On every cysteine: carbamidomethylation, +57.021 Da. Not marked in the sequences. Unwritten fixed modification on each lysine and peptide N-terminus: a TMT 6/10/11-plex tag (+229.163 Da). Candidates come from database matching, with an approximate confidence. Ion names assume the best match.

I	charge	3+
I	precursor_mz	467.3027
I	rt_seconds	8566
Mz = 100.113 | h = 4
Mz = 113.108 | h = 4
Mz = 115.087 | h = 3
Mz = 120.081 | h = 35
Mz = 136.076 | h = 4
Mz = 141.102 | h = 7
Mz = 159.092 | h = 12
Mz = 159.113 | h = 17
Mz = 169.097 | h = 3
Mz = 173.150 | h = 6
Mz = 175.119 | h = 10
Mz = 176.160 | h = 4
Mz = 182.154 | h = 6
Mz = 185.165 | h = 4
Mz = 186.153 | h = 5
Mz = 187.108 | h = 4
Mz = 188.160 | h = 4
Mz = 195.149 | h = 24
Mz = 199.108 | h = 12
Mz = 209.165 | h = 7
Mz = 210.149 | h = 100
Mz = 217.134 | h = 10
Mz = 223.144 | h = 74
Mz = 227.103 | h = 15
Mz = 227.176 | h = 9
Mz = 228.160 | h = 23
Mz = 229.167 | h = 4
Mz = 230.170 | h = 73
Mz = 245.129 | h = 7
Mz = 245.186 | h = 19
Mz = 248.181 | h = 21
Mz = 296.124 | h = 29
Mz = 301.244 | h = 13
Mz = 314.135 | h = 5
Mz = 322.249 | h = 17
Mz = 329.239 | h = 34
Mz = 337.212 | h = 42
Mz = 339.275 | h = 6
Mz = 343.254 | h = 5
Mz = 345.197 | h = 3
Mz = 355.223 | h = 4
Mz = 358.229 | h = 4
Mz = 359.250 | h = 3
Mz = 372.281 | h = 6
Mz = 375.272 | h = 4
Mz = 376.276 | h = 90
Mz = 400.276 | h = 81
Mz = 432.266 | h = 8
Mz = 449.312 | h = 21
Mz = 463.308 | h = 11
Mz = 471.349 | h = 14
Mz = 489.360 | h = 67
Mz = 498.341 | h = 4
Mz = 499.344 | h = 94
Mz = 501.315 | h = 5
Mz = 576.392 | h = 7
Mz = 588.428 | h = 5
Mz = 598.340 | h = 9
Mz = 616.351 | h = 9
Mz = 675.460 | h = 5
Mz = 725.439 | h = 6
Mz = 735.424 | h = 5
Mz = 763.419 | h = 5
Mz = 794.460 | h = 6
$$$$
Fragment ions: [(230.170, "intact tag"), (245.186, "y2(2+)"), (296.124, "internal-PES-18"), (301.244, "a1"), (314.135, "internal-PES"), (329.239, "b1"), (359.250, "y1-17"), (372.281, "a2"), (376.276, "y1"), (400.276, "b2"), (471.349, "a3"), (489.360, "y2"), (499.344, "b3"), (588.428, "y3"), (675.460, "y4"), (725.439, "b5"), (794.460, "b6-18")]
Likeliest peptide: VAVPESVLK (very strong, 99%)
Elemental formula: C59[13C]8H116N12[15N]2O17; Calculated monoisotopic mass: 1398.8852 Da; Share of listed intensity explained: 48%; Bond coverage: 7 of 8; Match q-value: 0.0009; Protein match: 60S ribosomal protein L7 (EMIHUDRAFT_433254, R1BP93); Species: Emiliania huxleyi

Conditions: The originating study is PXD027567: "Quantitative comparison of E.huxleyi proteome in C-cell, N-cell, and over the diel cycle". Sampled organism(s): Emiliania huxleyi. enzyme=trypsin. The measurements used Q Exactive HF as the mass spectrometer and HCD for fragmentation.